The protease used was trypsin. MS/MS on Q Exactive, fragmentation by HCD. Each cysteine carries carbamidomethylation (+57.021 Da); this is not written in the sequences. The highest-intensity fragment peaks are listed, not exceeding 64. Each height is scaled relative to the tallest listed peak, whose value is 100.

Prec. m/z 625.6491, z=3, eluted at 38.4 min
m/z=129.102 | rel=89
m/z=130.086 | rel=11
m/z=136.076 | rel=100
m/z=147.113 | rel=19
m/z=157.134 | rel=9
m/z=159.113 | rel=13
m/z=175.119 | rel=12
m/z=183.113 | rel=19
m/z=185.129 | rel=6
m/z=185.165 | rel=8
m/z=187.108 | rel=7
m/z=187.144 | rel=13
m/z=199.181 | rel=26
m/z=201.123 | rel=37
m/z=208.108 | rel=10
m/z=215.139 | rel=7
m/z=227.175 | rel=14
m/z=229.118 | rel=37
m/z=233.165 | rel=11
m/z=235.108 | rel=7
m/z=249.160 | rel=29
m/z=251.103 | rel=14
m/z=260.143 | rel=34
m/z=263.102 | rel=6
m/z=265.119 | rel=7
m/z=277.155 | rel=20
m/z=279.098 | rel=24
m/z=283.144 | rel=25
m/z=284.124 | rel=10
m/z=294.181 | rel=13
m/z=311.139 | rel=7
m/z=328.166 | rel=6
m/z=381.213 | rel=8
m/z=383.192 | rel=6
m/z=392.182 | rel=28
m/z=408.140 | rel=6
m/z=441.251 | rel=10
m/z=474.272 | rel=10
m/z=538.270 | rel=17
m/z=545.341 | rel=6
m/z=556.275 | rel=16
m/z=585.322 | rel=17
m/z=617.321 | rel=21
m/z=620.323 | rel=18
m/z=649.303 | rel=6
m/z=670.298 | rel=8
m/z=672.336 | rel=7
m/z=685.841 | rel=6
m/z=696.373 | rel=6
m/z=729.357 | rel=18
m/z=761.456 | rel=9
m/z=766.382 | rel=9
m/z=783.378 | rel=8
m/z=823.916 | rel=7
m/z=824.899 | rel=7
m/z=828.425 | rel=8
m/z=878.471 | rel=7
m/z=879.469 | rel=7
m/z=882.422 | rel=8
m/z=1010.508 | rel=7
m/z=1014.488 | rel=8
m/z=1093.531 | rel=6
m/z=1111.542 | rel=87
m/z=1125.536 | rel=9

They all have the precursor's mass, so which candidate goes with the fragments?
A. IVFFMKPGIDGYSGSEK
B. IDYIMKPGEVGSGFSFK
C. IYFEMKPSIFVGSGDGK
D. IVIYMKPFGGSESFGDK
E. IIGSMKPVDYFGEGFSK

B, IDYIMKPGEVGSGFSFK.

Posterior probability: 0.99
Interpreted peaks: [(129.10, "y_1-H2O+"), (130.09, "y_1-NH3+"), (136.08, "Y immonium"), (147.11, "y_1+"), (201.12, "a_2+"), (229.12, "b_2+"), (235.11, "internal-FS"), (251.10, "internal-DY-CO"), (260.14, "internal-MK"), (277.16, "y_2-NH3+"), (279.10, "internal-DY"), (284.12, "internal-PGE"), (294.18, "y_2+"), (381.21, "y_3+"), (383.19, "internal-PGEV"), (392.18, "b_3+"), (556.28, "y_11++"), (620.32, "y_12++"), (672.34, "y_6+"), (685.84, "y_13++"), (729.36, "y_7+"), (823.92, "y_15++"), (828.43, "y_8+"), (1014.49, "y_10+"), (1093.53, "y_11-H2O+"), (1111.54, "y_11+")]